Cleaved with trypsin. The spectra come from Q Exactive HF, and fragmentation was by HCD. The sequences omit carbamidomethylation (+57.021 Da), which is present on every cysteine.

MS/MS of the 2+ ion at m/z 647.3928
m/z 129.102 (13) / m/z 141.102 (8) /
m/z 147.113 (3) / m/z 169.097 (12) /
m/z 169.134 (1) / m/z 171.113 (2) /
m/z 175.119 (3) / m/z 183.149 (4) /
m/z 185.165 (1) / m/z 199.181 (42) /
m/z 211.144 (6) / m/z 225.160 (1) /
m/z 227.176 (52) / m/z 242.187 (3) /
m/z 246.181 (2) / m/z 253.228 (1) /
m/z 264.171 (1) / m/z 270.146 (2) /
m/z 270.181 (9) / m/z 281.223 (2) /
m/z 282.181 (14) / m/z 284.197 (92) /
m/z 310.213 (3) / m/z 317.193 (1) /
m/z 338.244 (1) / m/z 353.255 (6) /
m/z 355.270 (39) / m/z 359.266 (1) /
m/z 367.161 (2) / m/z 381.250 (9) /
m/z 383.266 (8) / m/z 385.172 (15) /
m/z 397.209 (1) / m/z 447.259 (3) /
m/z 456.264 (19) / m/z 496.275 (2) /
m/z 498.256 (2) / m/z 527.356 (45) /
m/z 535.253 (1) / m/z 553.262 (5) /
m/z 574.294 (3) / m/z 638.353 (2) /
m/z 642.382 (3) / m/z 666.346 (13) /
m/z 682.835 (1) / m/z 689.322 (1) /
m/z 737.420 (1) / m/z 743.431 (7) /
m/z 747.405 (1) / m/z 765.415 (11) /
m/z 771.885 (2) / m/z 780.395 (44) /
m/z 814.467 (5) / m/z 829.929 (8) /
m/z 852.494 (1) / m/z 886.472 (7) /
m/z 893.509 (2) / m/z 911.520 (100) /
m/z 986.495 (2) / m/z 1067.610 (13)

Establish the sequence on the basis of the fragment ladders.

Precursor at m/z 647.3928 and 2+, hence neutral mass 1292.771 Da.

In the y series, reading runs from the C-terminus and begins at water plus a proton (19.018):
y1 147.113: +128.095 = K
y2 246.181: +99.068 = V
y3 359.266: +113.085 = L/I
y5 527.356: +168.090 = a gap that could be A + P
y6 642.382: +115.026 = D
y7 743.431: +101.049 = T
y8 814.467: +71.036 = A
y9 911.520: +97.053 = P
y? 1067.610: +156.090 = a gap that could be R, or G + V
From: last y ion; to: whole peptide (MH+); difference: 226.17 = perhaps L/I + L/I

b series, N-terminal residue first, counted from a proton (1.007):
b2 227.176: +226.169 = perhaps L/I + L/I
b3 284.197: +57.021 = G
b4 383.266: +99.069 = V

Partial sequence: <226.169>GVPATD<168.090>LVK. Leu and Ile weigh the same, so both are written L.

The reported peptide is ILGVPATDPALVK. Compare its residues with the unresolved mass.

226.169 Da is IL, whose residues add up to 226.168.
168.090 Da is PA, whose residues add up to 168.090.
Its calculated mass is 1292.770 Da, and the precursor gives 1292.771.

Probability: 0.99
What each peak is: 911.520 -> y9 | 284.197 -> b3 | 227.176 -> b2 | 527.356 -> y5 | 199.181 -> a2 | 355.270 -> a4 | 456.264 -> y9++ | 385.172 -> int. PATD | 282.181 -> int. PAL | 1067.610 -> y11 | 129.102 -> y1-H2O | 169.097 -> int. PA | 381.250 -> int. PALV | 270.181 -> int. LGV | 141.102 -> int. PA-CO | 383.266 -> b4 | 743.431 -> y7 | 553.262 -> int. PATDPA | 814.467 -> y8 | 447.259 -> y9-H2O++ | 642.382 -> y6 | 147.113 -> y1 | 893.509 -> y9-H2O | 246.181 -> y2 | 171.113 -> int. LG | 270.146 -> int. PAT | 397.209 -> int. DPAL | 359.266 -> y3